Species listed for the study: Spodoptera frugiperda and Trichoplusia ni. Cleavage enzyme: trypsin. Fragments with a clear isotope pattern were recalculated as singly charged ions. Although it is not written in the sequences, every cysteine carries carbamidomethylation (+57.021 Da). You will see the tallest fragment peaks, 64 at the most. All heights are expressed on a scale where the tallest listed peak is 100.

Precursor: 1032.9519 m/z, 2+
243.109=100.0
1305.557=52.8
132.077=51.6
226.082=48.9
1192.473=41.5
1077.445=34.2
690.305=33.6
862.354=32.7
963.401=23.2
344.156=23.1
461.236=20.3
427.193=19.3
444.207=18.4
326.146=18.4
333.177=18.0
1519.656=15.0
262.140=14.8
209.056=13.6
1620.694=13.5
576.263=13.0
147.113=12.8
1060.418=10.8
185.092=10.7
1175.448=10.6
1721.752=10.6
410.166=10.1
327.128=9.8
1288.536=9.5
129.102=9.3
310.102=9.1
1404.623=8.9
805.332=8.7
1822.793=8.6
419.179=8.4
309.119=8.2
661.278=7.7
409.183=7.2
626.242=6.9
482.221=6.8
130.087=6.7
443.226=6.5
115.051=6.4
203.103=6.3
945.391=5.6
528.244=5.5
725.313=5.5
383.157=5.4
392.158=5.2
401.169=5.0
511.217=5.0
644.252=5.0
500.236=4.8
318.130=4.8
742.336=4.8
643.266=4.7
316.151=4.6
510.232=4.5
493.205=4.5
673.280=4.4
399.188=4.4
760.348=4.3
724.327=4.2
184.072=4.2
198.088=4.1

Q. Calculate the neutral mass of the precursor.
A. 2063.889 Da, the result of (m/z minus 1.00728) times 2.

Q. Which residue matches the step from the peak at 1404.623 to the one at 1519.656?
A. It works out to 115.033, which fits aspartate (D) (residue mass 115.027).

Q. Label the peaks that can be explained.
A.
129.102: y1-H2O
130.087: y1-NH3
147.113: y1
185.092: internal-TT-H2O
203.103: internal-TT
226.082: b2-NH3
243.109: b2
262.140: y2
316.151: y3-NH3
318.130: internal-TTD
326.146: b3-H2O
327.128: b3-NH3
333.177: y3
344.156: b3
419.179: internal-TTTD
427.193: b4-H2O
443.226: y4-H2O
444.207: y4-NH3
461.236: y4
528.244: b5-H2O
576.263: y5
643.266: b6-H2O
644.252: b6-NH3
661.278: b6
673.280: y6-NH3
690.305: y6
742.336: b7-H2O
760.348: b7
805.332: y7
862.354: y8
945.391: y9-H2O
963.401: y9
1060.418: y10-NH3
1077.445: y10
1175.448: y11-NH3
1192.473: y11
1288.536: y12-NH3
1305.557: y12
1404.623: y13
1519.656: y14
1620.694: y15
1721.752: y16
1822.793: y17

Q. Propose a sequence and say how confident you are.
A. NQTTTDVLDNTGDNDQADK (0.99)

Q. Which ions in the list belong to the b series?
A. b2, b3, b6 and b7.

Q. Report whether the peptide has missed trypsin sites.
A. It has none.